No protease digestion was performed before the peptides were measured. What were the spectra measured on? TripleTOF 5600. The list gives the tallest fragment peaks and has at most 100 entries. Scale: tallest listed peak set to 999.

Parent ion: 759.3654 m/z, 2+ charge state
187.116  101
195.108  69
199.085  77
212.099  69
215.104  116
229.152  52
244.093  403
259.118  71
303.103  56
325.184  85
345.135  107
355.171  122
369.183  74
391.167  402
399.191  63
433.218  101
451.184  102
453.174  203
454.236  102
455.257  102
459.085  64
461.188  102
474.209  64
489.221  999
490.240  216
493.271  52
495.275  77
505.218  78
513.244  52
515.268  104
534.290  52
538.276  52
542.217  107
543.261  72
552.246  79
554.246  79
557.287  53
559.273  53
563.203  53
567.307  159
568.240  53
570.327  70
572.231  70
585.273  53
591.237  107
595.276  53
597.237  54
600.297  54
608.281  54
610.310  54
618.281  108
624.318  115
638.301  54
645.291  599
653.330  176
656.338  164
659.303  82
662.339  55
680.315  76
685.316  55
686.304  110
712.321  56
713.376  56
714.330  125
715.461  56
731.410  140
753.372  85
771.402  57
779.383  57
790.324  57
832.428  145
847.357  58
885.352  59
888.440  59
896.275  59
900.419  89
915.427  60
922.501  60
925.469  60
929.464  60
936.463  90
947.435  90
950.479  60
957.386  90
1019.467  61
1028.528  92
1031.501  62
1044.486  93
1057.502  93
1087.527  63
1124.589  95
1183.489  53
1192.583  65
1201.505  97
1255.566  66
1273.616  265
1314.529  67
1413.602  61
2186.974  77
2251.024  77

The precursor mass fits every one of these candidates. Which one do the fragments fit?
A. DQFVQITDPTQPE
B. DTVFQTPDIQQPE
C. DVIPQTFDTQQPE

Choose A, DQFVQITDPTQPE. b and y ions matched in the spectrum: 12 for A, 1 for B and 2 for C.

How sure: 99%
Annotation:
| m/z | ion |
|---|---|
| 474.209 | y4 |
| 686.304 | y6 +DP |
| 900.419 | y8 +IT |
| 1028.528 | y9 +Q |
| 244.093 | b2 +DQ |
| 391.167 | b3 +F |
| 490.240 | b4 +V |
| 618.281 | b5 +Q |
| 832.428 | b7 +IT |
| 947.435 | b8 +D |
| 1044.486 | b9 +P |
| 1273.616 | b11 +TQ |
| 355.171 | y3-H2O |
| 554.246 | y5-NH3 |
| 600.297 | b5-H2O |
| 713.376 | b6-H2O |
| 714.330 | b6-NH3 |
| 929.464 | b8-H2O |
| 1255.566 | b11-H2O |